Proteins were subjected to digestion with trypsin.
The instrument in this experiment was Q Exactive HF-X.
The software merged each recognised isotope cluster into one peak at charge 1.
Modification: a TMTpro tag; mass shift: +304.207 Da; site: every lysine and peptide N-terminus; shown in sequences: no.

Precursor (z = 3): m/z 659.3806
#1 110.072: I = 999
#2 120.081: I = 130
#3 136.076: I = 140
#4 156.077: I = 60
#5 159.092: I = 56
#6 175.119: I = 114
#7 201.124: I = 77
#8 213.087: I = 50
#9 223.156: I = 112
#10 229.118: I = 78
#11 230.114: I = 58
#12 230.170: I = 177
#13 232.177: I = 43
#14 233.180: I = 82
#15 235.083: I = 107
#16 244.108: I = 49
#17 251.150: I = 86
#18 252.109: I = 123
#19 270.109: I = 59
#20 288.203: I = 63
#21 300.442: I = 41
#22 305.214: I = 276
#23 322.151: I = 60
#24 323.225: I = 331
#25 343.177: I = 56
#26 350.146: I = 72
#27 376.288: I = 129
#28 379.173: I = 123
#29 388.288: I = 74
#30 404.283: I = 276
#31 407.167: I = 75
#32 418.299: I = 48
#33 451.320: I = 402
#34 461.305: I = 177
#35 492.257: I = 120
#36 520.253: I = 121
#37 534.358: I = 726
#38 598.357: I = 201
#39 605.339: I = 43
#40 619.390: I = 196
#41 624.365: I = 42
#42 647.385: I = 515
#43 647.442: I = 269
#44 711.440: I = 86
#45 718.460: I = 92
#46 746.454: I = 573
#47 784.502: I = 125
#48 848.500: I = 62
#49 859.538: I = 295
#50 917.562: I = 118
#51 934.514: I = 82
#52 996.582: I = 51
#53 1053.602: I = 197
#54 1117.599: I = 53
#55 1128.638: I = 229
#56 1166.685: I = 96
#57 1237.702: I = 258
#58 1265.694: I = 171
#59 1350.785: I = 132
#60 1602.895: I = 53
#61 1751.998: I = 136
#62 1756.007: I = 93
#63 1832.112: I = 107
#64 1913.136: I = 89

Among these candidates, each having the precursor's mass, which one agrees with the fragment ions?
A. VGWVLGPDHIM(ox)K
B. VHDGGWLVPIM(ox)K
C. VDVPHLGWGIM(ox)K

A. The b and y ion matches total 12 for A, 5 for B and 5 for C.

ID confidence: confident
Fragment ions:
| m/z | ion |
|---|---|
| 110.07 | imm. H |
| 159.09 | imm. W |
| 213.09 | int(PD) |
| 223.16 | int(HI-CO) |
| 244.11 | int(GW) |
| 251.15 | int(HI) |
| 270.11 | int(GPD) |
| 305.21 | intact tag |
| 343.18 | int(GWV) |
| 350.15 | int(PDH) |
| 376.29 | a1 |
| 404.28 | b1 |
| 407.17 | int(GPDH) |
| 451.32 | y1 |
| 461.31 | b2 |
| 534.36 | y2-CH4SO |
| 598.36 | y2 |
| 619.39 | a3 |
| 647.39 | b3 |
| 647.44 | y3-CH4SO |
| 711.44 | y3 |
| 718.46 | a4 |
| 746.45 | b4 |
| 784.50 | y4-CH4SO |
| 848.50 | y4 |
| 859.54 | b5 |
| 996.58 | y6-CH4SO |
| 1053.60 | y7-CH4SO |
| 1117.60 | y7 |
| 1128.64 | b8 |
| 1166.69 | y8-CH4SO |
| 1237.70 | a9 |
| 1265.69 | b9 |